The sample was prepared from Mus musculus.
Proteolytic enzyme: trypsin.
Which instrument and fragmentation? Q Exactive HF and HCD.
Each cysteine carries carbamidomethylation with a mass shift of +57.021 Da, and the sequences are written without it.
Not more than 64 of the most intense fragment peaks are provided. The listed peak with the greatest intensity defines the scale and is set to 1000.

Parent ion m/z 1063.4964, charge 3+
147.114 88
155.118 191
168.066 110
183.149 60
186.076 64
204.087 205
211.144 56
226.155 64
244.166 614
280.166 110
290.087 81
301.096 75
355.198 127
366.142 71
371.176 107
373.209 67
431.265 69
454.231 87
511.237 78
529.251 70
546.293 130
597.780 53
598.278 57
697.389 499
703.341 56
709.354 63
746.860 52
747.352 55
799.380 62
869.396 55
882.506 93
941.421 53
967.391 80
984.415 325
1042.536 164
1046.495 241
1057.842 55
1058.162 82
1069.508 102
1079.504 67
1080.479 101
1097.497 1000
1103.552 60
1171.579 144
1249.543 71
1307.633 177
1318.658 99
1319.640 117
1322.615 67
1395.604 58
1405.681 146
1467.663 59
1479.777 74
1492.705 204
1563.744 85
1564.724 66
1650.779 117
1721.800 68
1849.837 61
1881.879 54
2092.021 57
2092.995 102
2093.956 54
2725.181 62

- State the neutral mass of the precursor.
  Multiplying (m/z − 1.00728) by 3 gives a neutral mass of 3187.467 Da.

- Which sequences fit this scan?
  (+26)-KLYDYCDIPLCASASSFECGKPQVEPK
Confidence: high

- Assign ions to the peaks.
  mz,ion
147.114,y1
155.118,b1
183.149,internal IP-CO
211.144,internal IP
226.155,y2-H2O
244.166,y2
355.198,y3-H2O
371.176,internal PLC
373.209,y3
431.265,b3
454.231,internal PQVE
546.293,b4
597.780,b9²⁺
598.278,b9²⁺ isotope
697.389,y6
703.341,y12²⁺
709.354,b5
746.860,y13²⁺
869.396,b6
882.506,y8
941.421,y17²⁺
967.391,b7-NH3
984.415,b7
1042.536,y9
1046.495,y19²⁺
1069.508,a8
1080.479,b8-NH3
1097.497,b8
1171.579,y10
1307.633,b10
1318.658,y11
1405.681,y12
1467.663,b11
1492.705,y13
1563.744,y14
1650.779,y15
1721.800,y16